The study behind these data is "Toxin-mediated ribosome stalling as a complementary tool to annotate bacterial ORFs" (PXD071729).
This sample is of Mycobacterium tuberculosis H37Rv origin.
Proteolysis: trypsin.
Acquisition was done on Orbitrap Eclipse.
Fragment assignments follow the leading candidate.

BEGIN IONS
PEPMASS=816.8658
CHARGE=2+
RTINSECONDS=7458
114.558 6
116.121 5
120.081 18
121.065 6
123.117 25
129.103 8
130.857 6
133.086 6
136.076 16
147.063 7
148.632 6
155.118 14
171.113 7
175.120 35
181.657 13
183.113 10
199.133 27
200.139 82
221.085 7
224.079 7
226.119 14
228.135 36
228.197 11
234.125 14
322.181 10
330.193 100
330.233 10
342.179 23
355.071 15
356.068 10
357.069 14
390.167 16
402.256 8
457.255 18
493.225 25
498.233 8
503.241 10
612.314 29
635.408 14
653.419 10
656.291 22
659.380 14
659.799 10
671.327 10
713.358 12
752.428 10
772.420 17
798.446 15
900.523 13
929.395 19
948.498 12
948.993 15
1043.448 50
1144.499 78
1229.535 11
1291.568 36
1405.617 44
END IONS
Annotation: y1 at 175.12 | y4 at 493.23 | y5 at 656.29 | y7 at 929.40 | y8 at 1043.45 | y9 at 1144.50 | y10 at 1291.57 | y11 at 1405.62 | b2 at 228.14 | b3 at 342.18 | a2 at 200.14 | immonium F at 120.08 | immonium Y at 136.08
Leading candidate: NINFTNIC[Carbamidomethyl]YTGC[Carbamidomethyl]R
Probability correct: 99%
Modified residues: carbamidomethylation on C8 and carbamidomethylation on C12
Calculated mass: 1631.7184 Da
Precursor error: -0.9 ppm
Share of listed intensity explained: 44%
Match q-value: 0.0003
Observed mass: 1631.717 Da